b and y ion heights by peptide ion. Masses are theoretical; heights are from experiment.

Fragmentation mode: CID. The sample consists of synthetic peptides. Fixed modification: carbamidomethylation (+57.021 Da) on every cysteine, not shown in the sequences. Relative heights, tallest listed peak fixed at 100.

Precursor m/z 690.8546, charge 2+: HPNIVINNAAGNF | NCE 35
608.315/100 (b(12)++)
674.398/62 (b(6))
1044.558/33 (b(10))
561.314/32 (b(5))
973.521/32 (b(9))
820.395/28 (y(8))
487.264/19 (b(9)++)
551.294/19 (b(11)++)
707.311/18 (y(7))
902.484/16 (b(8))
522.783/15 (b(10)++)
408.188/13 (y(4))
462.246/13 (b(4))
1101.580/13 (b(11))
788.441/11 (b(7))
593.268/10 (y(6))
919.463/10 (y(9))
337.151/8 (y(3))
1146.590/8 (y(11))
280.129/6 (y(2))
451.746/5 (b(8)++)
479.225/5 (y(5))
1032.547/5 (y(10))
235.119/4 (b(2))
394.724/4 (b(7)++)
337.703/3 (b(6)++)
349.162/1 (b(3))

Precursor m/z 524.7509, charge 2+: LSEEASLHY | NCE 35
848.378/100 (y(7))
590.293/57 (y(5))
719.336/54 (y(6))
319.140/36 (y(2))
935.411/31 (y(8))
201.123/29 (b(2))
459.209/28 (b(4))
434.214/27 (b(8)++)
867.421/24 (b(8))
519.256/23 (y(4))
432.224/20 (y(3))
424.693/15 (y(7)++)
468.209/10 (y(8)++)
330.166/9 (b(3))
182.081/8 (y(1))
730.362/4 (b(7))
617.278/3 (b(6))
295.650/2 (y(5)++)

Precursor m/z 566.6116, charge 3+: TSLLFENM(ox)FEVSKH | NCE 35
755.374/100 (y(12)++)
698.832/40 (y(11)++)
642.290/39 (y(10)++)
504.234/16 (y(8)++)
284.172/11 (y(2))
798.890/10 (y(13)++)
415.255/6 (b(4))
302.171/5 (b(3))
189.087/4 (b(2))
746.383/2 (y(6))
470.272/1 (y(4))

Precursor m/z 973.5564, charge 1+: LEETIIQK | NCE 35
586.308/100 (b(5))
388.255/95 (y(3))
731.430/91 (y(6))
602.387/68 (y(5))
699.392/45 (b(6))
473.224/37 (b(4))
372.177/34 (b(3))
501.340/31 (y(4))
827.451/28 (b(7))
860.472/6 (y(7))
275.171/3 (y(2))

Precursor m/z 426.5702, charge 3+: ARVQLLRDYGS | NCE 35
586.830/100 (b(10)++)
558.320/60 (b(9)++)
476.788/47 (b(8)++)
341.224/20 (b(6)++)
284.682/13 (b(5)++)
327.214/13 (b(3))
412.219/13 (y(7)++)
597.263/13 (y(5))
568.357/7 (b(5))